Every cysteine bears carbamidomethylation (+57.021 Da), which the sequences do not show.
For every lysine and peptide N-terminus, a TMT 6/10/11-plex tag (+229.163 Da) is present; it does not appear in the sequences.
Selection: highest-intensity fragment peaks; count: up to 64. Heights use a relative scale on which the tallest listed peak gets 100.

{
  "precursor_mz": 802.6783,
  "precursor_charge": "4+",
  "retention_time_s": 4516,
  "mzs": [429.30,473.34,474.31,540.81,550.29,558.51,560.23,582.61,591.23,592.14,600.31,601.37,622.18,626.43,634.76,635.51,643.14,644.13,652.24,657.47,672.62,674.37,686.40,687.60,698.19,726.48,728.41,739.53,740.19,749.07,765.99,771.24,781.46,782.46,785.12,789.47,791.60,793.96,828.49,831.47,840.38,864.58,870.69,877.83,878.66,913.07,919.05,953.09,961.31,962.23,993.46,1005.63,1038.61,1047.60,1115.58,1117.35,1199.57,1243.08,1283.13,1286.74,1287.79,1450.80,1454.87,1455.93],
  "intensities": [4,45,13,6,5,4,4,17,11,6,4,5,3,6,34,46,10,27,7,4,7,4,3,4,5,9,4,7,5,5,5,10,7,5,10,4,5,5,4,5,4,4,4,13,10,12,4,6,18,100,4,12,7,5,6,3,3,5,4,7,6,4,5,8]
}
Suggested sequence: AQPATTPTTTSPAPQPSASAPASTSAQPK (0.90)
Formula: C132[13C]8H229N35[15N]2O48
Precursor error: +0.5 ppm
Explained intensity: 27%
Bonds covered: 8 of 28
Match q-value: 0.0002
Taxon: Paratrimastix pyriformis
Measured neutral mass: 3206.684 Da
What each peak is: y2 at 473.34, b11++ at 644.13, y18++ at 961.31, y2 isotope at 474.31, y16++ at 877.83, y17++ at 913.07, b6-H2O at 781.46, b11 at 1286.74, b11 isotope at 1287.79, y9 at 1115.58, y3 at 601.37, b13 at 1454.87, b2 at 429.30, b10 at 1199.57

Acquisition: Taxon: Paratrimastix pyriformis. Experimental condition: material: cells; tmt channels: differential centrifugation subcellular fractions (LOPIT). Proteins were digested with trypsin. Acquired on Orbitrap Fusion with CID. Fragment m/z values are accurate only to about 0.5.